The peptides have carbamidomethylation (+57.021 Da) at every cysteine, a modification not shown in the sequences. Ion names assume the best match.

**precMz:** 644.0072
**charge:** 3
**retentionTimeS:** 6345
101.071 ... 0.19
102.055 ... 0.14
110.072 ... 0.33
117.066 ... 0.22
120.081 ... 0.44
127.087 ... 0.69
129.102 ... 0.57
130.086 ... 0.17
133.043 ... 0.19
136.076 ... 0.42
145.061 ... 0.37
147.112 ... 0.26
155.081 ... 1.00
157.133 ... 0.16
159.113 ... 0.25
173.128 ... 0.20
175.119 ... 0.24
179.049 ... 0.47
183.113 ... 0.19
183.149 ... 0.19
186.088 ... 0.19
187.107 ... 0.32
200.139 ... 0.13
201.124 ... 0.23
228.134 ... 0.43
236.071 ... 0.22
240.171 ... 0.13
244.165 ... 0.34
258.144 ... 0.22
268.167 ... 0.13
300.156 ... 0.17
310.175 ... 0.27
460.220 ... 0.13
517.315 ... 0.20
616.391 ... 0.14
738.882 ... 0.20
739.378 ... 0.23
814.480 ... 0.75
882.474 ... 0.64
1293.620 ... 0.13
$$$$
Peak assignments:
147.11  y1
310.18  y2
882.47  y7
738.88  y13^2
155.08  b2
268.17  b3
129.10  y1-H2O
130.09  y1-NH3
127.09  a2
240.17  a3
258.14  int. SVA
300.16  int. AID
460.22  int. PSFQ
101.07  Imm-Q
110.07  Imm-H
120.08  Imm-F
136.08  Imm-Y
739.38  y13^2 13C
Ranking: {"GPISVAIDASHPSFQLYK": "90%"}
Chemical formula: C89H136N22O26 | Mass error: +0.1 ppm | Matched intensity: 52% | Bond coverage: 6 of 17 | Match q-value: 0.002 | Protein match: Peptidase C1A papain C-terminal domain-containing protein (DPMN_033259, A0A9D4M5E5) | Protein positions: 116-133 | Measured neutral mass: 1929.000 Da | Peptide ends: one end was not made by the enzyme | Residues the ladder does not order: G1-P2, S4-V5, A6-H11, P12-L16

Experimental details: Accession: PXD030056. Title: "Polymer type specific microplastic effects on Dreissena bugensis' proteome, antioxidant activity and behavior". The sample comes from Dreissena rostriformis bugensis. Digestive gland lysed in urea/thiourea/CHAPS buffer, sonicated, reduced, alkylated and trypsin-digested in solution; nano-LC on PepMap C18 (50 cm) with 170 min gradient; Q Exactive HF-X data-dependent acquisition, top 15. Sample conditions: material: digestive gland. The protease used was trypsin. Measured on Q Exactive HF-X.